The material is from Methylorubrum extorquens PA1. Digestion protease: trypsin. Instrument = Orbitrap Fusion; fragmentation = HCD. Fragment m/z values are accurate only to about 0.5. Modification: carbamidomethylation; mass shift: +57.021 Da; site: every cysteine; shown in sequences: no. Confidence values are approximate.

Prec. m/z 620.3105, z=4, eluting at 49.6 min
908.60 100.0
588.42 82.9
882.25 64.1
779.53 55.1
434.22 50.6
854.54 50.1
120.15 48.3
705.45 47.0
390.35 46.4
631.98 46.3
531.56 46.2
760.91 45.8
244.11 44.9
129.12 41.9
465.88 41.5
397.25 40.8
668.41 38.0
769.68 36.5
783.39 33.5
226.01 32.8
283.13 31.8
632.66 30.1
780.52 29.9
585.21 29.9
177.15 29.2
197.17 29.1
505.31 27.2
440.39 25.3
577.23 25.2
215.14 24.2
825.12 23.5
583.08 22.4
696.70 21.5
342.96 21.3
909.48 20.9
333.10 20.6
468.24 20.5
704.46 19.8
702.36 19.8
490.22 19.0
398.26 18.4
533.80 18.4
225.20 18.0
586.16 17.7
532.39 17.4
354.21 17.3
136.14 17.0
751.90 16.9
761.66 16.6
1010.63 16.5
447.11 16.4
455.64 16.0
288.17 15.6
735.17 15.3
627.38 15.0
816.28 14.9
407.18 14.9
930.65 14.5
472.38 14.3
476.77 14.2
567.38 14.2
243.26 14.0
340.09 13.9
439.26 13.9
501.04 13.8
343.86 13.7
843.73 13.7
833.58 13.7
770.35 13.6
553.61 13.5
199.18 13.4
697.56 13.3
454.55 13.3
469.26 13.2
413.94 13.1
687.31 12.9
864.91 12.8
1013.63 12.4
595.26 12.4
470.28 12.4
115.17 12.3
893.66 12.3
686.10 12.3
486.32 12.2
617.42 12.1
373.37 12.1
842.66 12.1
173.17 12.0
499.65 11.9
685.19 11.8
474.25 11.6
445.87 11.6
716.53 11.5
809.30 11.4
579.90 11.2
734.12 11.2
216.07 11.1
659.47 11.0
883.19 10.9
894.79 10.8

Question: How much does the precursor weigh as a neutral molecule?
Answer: Applying (m/z − 1.00728) × 4 yields 2477.213 Da.

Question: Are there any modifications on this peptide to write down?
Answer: No, nothing to report.

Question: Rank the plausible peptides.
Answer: {"EIDGAVMPQQFSNPANPEIHRK": "confident"}

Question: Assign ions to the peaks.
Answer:
120.15 → Imm-F
129.12 → y1-H2O
215.14 → a2
243.26 → b2
390.35 → y6++
440.39 → y3
468.24 → b5-H2O
486.32 → b5
531.56 → y9++
585.21 → b6
588.42 → y15+++ or y10++
631.98 → y11++
705.45 → y12++
769.68 → y13++
779.53 → y6
780.52 → y6 M+1
833.58 → y14++
882.25 → y15++
893.66 → y7

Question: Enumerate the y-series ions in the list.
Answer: y3, y6, y7, y9, y11, y12, y13, y14 and y15.

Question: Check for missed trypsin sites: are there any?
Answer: The enzyme failed to cut after R21, giving a count of 1.